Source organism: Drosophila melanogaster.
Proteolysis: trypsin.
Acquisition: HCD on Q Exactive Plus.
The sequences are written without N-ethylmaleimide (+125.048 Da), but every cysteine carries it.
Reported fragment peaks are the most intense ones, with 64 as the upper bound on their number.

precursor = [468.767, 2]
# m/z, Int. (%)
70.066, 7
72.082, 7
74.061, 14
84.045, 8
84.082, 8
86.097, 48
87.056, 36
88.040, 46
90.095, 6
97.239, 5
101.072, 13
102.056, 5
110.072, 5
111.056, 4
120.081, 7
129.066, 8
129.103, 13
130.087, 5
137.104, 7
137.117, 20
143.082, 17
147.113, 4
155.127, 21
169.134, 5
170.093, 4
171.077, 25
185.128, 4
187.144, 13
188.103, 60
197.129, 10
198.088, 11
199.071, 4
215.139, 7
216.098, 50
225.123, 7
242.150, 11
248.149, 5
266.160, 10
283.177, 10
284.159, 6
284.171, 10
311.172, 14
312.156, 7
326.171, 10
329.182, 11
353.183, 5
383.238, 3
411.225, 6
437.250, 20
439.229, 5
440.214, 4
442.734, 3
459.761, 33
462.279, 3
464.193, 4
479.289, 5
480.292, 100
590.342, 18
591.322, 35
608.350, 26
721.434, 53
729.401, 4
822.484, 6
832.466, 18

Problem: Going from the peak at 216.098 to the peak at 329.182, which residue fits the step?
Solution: Measured gap 113.084 versus residue mass 113.084: a match to leucine or isoleucine (L/I).

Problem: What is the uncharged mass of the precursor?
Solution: Using (m/z − 1.00728) × 2, the mass is 935.519 Da.

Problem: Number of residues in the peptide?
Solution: Residues: 8.

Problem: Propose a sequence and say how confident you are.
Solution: NTLQPVEK[Label:13C(6)15N(2)]
Certainty: secure
Alternative assignments: nothing close

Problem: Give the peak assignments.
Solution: 155.127: y1, 284.171: y2, 383.238: y3, 480.292: y4, 608.350: y5, 721.434: y6, 822.484: y7, 216.098: b2, 329.182: b3, 137.117: y1-H2O, 266.160: y2-H2O, 462.279: y4-H2O, 590.342: y5-H2O, 591.322: y5-NH3, 198.088: b2-H2O, 199.071: b2-NH3, 311.172: b3-H2O, 312.156: b3-NH3, 439.229: b4-H2O, 440.214: b4-NH3, 87.056: a1, 188.103: a2, 459.761: precursor-H2O(2+), 169.134: int PV-CO, 187.144: int TL-CO, 197.129: int PV, 215.139: int TL, 242.150: int LQ, 326.171: int PVE, 70.066: immonium P, 72.082: immonium V, 74.061: immonium T, 84.045: immonium E-H2O, 86.097: immonium L/I, 101.072: immonium Q, 102.056: immonium E

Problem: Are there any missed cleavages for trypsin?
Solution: Missed sites: 0.

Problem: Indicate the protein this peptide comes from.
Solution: Major heat shock 70 kDa protein Ab (Hsp70Ab, P02825), residues 310 to 317 (other genes whose proteins hold it: 4).